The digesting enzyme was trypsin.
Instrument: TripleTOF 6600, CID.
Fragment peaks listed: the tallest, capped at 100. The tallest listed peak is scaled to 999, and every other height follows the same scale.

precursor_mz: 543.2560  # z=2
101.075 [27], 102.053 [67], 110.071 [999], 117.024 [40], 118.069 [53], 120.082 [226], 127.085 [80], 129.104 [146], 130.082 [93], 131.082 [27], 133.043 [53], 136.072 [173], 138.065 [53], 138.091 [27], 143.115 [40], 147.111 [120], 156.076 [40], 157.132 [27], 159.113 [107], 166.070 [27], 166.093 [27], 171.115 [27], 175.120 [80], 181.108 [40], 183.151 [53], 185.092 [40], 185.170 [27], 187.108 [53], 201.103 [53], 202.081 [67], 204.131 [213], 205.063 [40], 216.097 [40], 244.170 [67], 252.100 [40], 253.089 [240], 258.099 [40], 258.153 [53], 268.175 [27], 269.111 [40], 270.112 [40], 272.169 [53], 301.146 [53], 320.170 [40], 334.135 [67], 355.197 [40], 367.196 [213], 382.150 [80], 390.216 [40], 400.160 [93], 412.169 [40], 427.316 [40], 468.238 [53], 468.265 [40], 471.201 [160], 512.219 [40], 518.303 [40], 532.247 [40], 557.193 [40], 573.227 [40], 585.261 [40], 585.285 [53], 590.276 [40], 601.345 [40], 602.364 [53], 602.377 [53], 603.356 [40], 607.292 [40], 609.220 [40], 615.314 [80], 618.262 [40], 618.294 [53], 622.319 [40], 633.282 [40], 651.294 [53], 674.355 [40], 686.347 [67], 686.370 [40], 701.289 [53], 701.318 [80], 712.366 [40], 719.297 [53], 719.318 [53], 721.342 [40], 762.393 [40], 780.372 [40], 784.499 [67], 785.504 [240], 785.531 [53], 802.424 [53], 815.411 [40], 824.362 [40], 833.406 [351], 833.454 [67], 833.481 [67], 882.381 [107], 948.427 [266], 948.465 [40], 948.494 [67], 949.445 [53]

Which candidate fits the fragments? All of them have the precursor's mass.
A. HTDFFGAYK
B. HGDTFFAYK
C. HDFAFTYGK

Option: C; peptide: HDFAFTYGK. Ion matches (b and y): 2 for A, 2 for B and 14 for C.

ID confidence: 99%
Identified fragments: Imm-H 110.071 | Imm-F 120.082 | Imm-Y 136.072 | y_1 147.111 | y_2-NH3 187.108 | y_2 204.131 | b_2 253.089 | internal-DFA 334.135 | y_3 367.196 | b_3-H2O 382.150 | b_3 400.160 | y_4 468.238 | b_4 471.201 | y_5 615.314 | b_5 618.262 | y_6 686.347 | b_6-H2O 701.318 | b_6 719.318 | y_7-H2O 815.411 | y_7 833.406 | b_7 882.381 | y_8 948.427